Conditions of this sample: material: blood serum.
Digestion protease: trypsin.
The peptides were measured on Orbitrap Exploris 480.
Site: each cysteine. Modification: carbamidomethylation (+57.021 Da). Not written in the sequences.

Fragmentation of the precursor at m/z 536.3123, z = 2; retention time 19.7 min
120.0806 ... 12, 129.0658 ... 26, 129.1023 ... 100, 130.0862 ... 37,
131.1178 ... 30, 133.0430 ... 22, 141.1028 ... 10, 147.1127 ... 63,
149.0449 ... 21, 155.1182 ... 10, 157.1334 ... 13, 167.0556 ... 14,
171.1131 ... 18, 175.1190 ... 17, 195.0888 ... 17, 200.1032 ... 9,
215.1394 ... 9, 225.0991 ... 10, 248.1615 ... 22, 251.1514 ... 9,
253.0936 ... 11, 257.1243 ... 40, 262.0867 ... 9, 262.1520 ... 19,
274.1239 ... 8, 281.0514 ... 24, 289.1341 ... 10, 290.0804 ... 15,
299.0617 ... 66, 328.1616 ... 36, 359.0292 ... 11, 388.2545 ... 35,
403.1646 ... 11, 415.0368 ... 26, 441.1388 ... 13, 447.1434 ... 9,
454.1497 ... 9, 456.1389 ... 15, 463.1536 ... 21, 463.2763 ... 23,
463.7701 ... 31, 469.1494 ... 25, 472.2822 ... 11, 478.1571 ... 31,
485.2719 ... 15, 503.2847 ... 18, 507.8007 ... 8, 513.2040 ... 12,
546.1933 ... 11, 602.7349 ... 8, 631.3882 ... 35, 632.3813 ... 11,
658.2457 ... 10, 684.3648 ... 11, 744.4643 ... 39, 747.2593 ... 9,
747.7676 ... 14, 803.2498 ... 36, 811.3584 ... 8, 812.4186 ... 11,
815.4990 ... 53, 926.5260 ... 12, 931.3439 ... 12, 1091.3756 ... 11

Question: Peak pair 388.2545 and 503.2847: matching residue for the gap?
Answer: Peak-to-peak difference 115.0302; matches aspartate (D), residue mass 115.0269.

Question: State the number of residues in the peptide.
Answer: Peptide length = 11 residues.

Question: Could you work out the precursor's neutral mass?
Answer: The value is 1070.610 Da, the product of (m/z − 1.00728) and 2.

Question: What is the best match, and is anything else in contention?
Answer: GAQAIKDAGLK - very strong

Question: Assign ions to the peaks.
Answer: 129.0658: b2, 129.1023: y1-H2O, 130.0862: y1-NH3, 147.1127: y1, 257.1243: b3, 328.1616: b4, 388.2545: y4, 463.2763: y9-H2O++, 463.7701: y9-NH3++, 472.2822: y9++, 485.2719: y5-H2O, 503.2847: y5, 507.8007: y10++, 684.3648: b7, 744.4643: y7, 812.4186: b9, 815.4990: y8, 926.5260: y9-NH3

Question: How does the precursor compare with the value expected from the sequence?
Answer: Expected m/z 536.3115; deviation +1.5 ppm.